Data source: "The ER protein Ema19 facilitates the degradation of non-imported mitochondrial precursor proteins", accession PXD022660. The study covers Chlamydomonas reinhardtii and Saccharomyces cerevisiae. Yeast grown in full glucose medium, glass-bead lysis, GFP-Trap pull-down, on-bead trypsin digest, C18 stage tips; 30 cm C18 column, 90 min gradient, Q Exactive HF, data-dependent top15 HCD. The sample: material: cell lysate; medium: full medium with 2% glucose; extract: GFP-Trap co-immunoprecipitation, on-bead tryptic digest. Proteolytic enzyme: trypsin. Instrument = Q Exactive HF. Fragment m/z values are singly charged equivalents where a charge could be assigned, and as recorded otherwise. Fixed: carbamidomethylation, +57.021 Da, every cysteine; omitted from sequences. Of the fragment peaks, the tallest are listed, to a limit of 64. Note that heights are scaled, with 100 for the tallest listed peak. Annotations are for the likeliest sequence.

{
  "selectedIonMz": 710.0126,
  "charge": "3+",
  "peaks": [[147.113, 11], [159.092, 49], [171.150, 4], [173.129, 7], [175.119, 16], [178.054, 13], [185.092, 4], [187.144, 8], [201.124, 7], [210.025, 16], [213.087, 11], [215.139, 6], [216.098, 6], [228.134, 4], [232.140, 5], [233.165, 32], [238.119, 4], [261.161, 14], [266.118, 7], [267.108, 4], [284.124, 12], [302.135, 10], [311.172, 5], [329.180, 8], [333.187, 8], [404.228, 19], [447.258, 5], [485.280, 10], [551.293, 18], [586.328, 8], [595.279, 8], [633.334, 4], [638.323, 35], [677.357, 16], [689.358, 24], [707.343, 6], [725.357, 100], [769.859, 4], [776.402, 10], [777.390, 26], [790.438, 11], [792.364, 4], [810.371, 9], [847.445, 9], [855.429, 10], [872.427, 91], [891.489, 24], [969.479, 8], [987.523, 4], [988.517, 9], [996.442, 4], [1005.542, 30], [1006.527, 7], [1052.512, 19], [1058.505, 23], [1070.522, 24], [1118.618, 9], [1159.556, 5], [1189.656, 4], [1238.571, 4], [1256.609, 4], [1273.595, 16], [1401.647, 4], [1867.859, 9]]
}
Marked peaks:
m/z 175.119: y1
m/z 232.140: y2
m/z 333.187: y3
m/z 404.228: y4
m/z 551.293: y5
m/z 638.323: y6
m/z 725.357: y7
m/z 872.427: y8
m/z 1058.505: y9
m/z 1159.556: y10
m/z 1273.595: y11
m/z 1401.647: y12
m/z 769.859: y13²⁺
m/z 1867.859: y16
m/z 261.161: b2
m/z 855.429: b7
m/z 969.479: b8
m/z 1070.522: b9
m/z 1256.609: b10
m/z 707.343: y7-H2O
m/z 1052.512: b9-H2O
m/z 1238.571: b10-H2O
m/z 233.165: a2
m/z 173.129: int(TV-CO)
m/z 201.124: int(TV)
m/z 216.098: int(NT)
m/z 267.108: int(EH)
m/z 159.092: immonium W
Plausible peptides:
1. IFTVEHQNTWFSSFATGR | confident
Molecular formula: C98H138N26O28
Precursor mass error: -0.7 ppm
Backbone bonds with an ion: 14 of 17
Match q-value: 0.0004
Species: Saccharomyces cerevisiae
Neutral mass: 2127.016 Da